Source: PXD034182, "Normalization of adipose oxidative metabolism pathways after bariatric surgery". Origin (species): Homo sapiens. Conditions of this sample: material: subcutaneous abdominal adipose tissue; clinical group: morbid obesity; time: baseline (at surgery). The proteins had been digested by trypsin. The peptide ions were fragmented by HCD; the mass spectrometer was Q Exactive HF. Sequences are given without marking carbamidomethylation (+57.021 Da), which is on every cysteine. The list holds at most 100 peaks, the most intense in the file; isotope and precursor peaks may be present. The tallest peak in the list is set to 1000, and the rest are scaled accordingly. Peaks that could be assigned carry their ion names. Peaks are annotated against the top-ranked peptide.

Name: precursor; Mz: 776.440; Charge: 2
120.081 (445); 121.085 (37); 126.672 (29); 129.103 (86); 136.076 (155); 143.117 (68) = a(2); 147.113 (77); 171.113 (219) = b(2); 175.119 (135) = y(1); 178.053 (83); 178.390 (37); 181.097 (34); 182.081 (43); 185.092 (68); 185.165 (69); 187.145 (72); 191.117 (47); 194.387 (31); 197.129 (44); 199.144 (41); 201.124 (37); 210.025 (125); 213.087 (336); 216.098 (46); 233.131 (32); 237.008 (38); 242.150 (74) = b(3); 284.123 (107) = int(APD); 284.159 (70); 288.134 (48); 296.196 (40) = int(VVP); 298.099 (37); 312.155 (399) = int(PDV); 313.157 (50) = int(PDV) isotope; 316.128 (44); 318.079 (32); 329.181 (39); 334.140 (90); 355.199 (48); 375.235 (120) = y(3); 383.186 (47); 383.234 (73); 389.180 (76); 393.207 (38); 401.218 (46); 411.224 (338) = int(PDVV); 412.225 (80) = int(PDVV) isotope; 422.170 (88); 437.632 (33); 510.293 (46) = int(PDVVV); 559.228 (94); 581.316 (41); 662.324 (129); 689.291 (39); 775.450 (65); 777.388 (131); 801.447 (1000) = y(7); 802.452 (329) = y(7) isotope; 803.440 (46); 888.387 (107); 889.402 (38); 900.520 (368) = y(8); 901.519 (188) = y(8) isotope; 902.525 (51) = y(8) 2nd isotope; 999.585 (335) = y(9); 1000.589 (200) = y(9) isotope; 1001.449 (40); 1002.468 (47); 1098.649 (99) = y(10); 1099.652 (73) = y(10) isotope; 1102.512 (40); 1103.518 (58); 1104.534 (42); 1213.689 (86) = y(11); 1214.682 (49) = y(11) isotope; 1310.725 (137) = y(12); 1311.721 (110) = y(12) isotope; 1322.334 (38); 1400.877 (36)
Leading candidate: VAAPDVVVPTLDTVR (99%)
Modified residues: none; Chemical formula: C69H118N18O22; Theoretical neutral mass: 1550.8668 Da; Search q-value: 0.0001; Protein: Cytoplasmic dynein 1 heavy chain 1 (DYNC1H1, Q14204); Location: 2562-2576; Stretches of unproven order: V1-A2, P9-D12, T13-V14